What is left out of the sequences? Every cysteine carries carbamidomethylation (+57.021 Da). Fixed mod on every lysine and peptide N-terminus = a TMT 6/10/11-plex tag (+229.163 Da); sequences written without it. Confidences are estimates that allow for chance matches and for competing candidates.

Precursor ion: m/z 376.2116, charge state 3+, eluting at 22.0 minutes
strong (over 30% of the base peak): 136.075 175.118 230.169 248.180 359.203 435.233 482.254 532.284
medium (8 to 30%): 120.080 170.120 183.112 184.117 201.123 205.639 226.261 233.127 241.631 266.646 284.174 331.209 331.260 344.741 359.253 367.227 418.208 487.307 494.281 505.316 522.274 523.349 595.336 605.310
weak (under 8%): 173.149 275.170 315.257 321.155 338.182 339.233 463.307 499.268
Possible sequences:
1. HDLPPYR [very high]
Formula: C49[13C]4H80N13[15N]O13
Monoisotopic mass: 1125.6134 Da
Mass error: -0.4 ppm
Backbone bonds with an ion: 6 of 6
Taxon: Homo sapiens
Precursor neutral mass: 1125.613 Da
Order taken from the database: none
Labelled peaks: 136.075 is immonium Y | 175.118 is y1 | 184.117 is b1++ | 230.169 is tag ion | 241.631 is b2++ | 266.646 is y4++ | 321.155 is y2-NH3 | 338.182 is y2 | 339.233 is a1 | 367.227 is b1 | 418.208 is y3-NH3 | 435.233 is y3 | 482.254 is b2 | 532.284 is y4 | 595.336 is b3

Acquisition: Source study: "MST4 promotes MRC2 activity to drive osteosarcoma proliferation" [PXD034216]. The sample was sourced from Homo sapiens. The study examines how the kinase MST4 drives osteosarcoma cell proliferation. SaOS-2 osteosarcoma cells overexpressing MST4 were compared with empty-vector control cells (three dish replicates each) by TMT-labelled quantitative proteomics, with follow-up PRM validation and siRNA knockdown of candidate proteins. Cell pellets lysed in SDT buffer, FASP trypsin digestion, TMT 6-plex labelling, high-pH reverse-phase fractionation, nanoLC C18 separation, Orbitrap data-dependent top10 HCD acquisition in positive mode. Experimental condition: strain: SaOS-2; material: osteosarcoma cells; tmt mix: MST4 overexpression and empty vector control, three replicates each. Proteolysis: trypsin. Precursors were fragmented using HCD; instrument: Orbitrap Fusion.